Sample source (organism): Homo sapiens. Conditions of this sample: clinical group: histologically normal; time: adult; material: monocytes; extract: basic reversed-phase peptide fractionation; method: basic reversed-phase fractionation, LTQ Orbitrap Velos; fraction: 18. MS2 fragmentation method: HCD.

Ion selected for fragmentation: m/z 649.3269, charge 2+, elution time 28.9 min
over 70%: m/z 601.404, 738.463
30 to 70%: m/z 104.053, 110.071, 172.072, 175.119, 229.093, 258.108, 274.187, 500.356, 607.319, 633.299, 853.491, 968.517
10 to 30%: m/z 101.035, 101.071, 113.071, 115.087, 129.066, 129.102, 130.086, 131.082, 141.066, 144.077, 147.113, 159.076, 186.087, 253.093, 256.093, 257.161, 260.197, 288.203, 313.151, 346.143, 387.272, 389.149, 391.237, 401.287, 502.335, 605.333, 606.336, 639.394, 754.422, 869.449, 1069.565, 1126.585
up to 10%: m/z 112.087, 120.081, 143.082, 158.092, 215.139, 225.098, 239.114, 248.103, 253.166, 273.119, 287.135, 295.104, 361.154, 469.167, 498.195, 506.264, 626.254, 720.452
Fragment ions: 101.035 -> b1, 101.071 -> int(AG-CO), 110.071 -> immonium H, 112.087 -> immonium R-NH3, 129.066 -> int(AG), 131.082 -> int(GT-CO), 141.066 -> int(GT-H2O), 144.077 -> a2, 159.076 -> int(GT), 172.072 -> b2, 215.139 -> int(TL), 225.098 -> int(DH-CO), 229.093 -> b3, 239.114 -> int(HT), 253.093 -> int(DH), 257.161 -> y2-NH3, 274.187 -> y2, 387.272 -> y3, 469.167 -> int(TDDH), 500.356 -> y4, 601.404 -> y5, 720.452 -> y6-H2O, 738.463 -> y6, 853.491 -> y7, 968.517 -> y8, 1069.565 -> y9, 1126.585 -> y10
Suggested sequence: [Carbamyl]-GAGTDDHTLIRV
Probability correct: 0.99
Modified residues: carbamylation on the N-terminus | Elemental formula: C53H88N18O20 | Explained intensity: 53% | Precursor neutral mass: 1296.639 Da | Order taken from the database: R11-V12